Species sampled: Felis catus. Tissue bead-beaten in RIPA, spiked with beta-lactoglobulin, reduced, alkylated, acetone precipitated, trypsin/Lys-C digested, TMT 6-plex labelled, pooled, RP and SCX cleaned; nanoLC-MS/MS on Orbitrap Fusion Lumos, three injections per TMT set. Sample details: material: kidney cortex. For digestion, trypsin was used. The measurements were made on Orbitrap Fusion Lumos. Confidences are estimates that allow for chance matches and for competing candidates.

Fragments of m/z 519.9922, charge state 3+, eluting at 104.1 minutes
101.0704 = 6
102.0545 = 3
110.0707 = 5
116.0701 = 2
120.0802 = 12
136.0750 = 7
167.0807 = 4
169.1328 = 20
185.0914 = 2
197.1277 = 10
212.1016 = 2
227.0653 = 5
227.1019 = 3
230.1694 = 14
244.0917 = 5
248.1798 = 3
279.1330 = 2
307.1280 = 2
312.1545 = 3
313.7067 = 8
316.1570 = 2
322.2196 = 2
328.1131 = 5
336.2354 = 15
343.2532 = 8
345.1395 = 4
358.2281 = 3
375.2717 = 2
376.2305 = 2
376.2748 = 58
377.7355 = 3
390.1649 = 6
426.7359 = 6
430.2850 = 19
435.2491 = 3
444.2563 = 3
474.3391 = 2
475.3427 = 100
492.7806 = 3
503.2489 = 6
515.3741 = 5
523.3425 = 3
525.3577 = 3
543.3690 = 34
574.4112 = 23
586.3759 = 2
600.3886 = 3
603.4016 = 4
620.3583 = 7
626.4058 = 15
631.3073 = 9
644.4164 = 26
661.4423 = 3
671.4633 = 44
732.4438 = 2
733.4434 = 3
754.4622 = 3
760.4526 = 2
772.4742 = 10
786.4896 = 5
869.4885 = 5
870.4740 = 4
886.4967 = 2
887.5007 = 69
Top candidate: [TMT6plex]-LSLTQDPVVK[TMT6plex]
Conf.: firm
Other possibilities: none
Elemental formula: C65[13C]8H126N14[15N]2O20
Monoisotopic mass: 1556.9543 Da
Error: +0.3 ppm
Bonds covered: 9 of 9
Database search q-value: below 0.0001
Taxon: Felis catus
Order taken from the database: none
Fragment ions:
m/z 101.0704: imm. Q
m/z 169.1328: int PV-28
m/z 197.1277: int PV
m/z 230.1694: cleaved tag
m/z 244.0917: int QD
m/z 312.1545: int DPV
m/z 336.2354: y4^2+
m/z 343.2532: b1
m/z 345.1395: int TQD
m/z 376.2748: y1
m/z 430.2850: b2
m/z 475.3427: y2
m/z 515.3741: a3
m/z 525.3577: b3-18
m/z 543.3690: b3
m/z 574.4112: y3
m/z 626.4058: b4-18
m/z 644.4164: b4
m/z 671.4633: y4
m/z 754.4622: b5-18
m/z 772.4742: b5
m/z 786.4896: y5
m/z 869.4885: b6-18
m/z 870.4740: b6-17
m/z 887.5007: b6